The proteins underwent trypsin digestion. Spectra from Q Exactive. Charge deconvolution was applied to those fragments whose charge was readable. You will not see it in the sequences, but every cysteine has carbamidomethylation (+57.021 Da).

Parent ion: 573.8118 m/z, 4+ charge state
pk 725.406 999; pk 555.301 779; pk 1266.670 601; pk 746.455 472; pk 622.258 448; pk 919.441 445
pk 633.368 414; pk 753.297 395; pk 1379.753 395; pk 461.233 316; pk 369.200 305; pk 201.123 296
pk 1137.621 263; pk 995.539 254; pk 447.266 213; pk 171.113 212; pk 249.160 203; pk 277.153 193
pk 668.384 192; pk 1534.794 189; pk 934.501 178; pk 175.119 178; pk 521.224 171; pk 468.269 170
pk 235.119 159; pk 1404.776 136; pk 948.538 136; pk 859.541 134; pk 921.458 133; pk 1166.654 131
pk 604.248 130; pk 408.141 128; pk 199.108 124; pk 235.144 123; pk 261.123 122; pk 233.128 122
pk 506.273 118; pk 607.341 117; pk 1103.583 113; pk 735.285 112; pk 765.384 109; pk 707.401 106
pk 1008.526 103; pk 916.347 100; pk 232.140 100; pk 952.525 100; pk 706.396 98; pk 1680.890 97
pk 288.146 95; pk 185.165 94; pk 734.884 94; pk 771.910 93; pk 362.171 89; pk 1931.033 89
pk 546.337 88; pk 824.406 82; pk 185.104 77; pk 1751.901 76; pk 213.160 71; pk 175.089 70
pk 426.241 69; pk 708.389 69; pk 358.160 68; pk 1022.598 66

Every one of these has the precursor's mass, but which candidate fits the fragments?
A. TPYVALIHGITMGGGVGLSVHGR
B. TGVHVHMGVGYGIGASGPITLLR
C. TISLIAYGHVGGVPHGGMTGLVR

A
b and y ions with a match: 15 for A, 1 for B and 1 for C.

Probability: 99%
Identified fragments: 171.11 a2 | 175.12 y1 | 185.10 y3(2+) | 199.11 b2 | 232.14 y2 | 362.17 b3 | 369.20 y3 | 468.27 y4 | 555.30 y5 | 668.38 y6 | 707.40 y7-18 | 725.41 y7 | 734.88 b15(2+) | 952.53 b9 | 995.54 y11 | 1166.65 b11 | 1534.79 y16